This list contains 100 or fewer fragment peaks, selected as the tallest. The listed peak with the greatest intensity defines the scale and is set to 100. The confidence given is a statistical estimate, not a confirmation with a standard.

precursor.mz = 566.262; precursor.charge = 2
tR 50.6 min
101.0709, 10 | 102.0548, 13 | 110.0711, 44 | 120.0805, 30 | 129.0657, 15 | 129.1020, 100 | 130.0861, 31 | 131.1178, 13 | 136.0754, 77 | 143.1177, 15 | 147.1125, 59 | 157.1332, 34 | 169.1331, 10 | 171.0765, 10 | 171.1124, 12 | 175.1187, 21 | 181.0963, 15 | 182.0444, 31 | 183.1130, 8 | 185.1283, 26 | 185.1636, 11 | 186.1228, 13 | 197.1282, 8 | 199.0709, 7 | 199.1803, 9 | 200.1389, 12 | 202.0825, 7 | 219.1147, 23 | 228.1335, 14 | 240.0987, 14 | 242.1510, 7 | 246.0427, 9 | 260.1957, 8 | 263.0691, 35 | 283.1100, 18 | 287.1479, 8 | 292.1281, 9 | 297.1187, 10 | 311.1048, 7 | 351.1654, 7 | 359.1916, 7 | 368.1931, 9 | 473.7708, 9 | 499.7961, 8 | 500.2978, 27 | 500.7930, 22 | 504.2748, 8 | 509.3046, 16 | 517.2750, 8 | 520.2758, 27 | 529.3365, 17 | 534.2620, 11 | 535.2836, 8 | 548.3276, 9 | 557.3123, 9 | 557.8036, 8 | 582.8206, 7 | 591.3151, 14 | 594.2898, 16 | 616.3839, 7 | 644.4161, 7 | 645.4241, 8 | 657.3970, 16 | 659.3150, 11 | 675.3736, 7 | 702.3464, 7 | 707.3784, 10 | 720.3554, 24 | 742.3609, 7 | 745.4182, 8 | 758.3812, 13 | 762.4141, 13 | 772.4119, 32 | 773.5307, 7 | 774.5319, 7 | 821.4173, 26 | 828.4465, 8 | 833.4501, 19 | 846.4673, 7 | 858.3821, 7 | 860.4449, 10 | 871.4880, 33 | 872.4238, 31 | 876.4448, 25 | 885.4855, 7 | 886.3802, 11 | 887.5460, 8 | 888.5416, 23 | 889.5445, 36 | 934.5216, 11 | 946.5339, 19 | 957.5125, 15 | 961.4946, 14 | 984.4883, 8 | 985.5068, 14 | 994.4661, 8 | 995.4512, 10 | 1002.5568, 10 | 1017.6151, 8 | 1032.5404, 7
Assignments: y1 +K 147.11 | y2 +L 260.20 | y5 +SC[Carbamidomethyl]S 594.29 | y6 +I 707.38 | y7 +N 821.42 | y8 +Y 984.49 | b2 +M[Oxidation]Y 311.10 | y1-H2O 129.10 | y1-NH3 130.09 | a2 283.11 | precursor-CH4SO++ 534.26 | immonium Y 136.08
Peptide matches:
1. M[Oxidation]YNISC[Carbamidomethyl]SLK | 0.99
Modifications: oxidation on M1 and carbamidomethylation on C6 | Chemical formula: C47H78N12O16S2 | Calculated monoisotopic mass: 1130.5100 Da | Intensity explained: 23% | Bonds covered: 6 of 8 | From protein: Protein translocase subunit SecA (secA, A0A6N2WLR3) | Position in protein: 928-936 | Species: Bacteroides intestinalis | Observed mass: 1130.509 Da
Probable second peptide in the scan: AILAFQKPDK/2 at m/z 565.83, with b2 185.13 | y3 359.19 | y6 762.41 | y7 833.45 | y8 946.53

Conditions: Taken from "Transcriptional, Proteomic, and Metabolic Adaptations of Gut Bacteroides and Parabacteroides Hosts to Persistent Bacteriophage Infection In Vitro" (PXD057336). Proteins were subjected to digestion with trypsin. The instrument in this experiment was Orbitrap Exploris 480; ions were fragmented by HCD.